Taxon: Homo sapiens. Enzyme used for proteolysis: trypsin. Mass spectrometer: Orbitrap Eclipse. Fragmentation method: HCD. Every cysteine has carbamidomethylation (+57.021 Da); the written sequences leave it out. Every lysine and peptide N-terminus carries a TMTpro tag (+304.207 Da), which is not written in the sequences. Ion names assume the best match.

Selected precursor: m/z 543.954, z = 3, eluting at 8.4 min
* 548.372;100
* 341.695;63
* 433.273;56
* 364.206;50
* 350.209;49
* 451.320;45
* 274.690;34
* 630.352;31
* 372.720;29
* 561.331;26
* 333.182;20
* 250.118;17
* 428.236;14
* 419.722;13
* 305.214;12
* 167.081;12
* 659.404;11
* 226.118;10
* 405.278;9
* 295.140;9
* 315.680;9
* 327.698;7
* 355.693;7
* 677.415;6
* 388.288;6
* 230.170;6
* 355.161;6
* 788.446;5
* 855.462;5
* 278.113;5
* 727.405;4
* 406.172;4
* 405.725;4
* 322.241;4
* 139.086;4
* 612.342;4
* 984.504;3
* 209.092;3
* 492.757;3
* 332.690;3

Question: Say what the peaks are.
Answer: 548.372 = y2, 433.273 = b1, 451.320 = y1, 274.690 = y2(2+), 630.352 = b3-H3PO4, 561.331 = b2, 305.214 = whole tag, 659.404 = y3-H2O, 226.118 = internal-PQ, 405.278 = a1, 677.415 = y3, 355.161 = internal-PQE, 788.446 = y4-NH3, 855.462 = b5-H3PO4, 727.405 = b4-H3PO4, 984.504 = b6-H3PO4

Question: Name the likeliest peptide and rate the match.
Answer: QQS[+79.9663]PQEPK
Reliability: 0.99

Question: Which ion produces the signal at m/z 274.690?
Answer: The ion y2(2+) accounts for m/z 274.690: the last 2 residues (PK), charge 2+.

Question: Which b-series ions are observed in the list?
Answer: b1 and b2.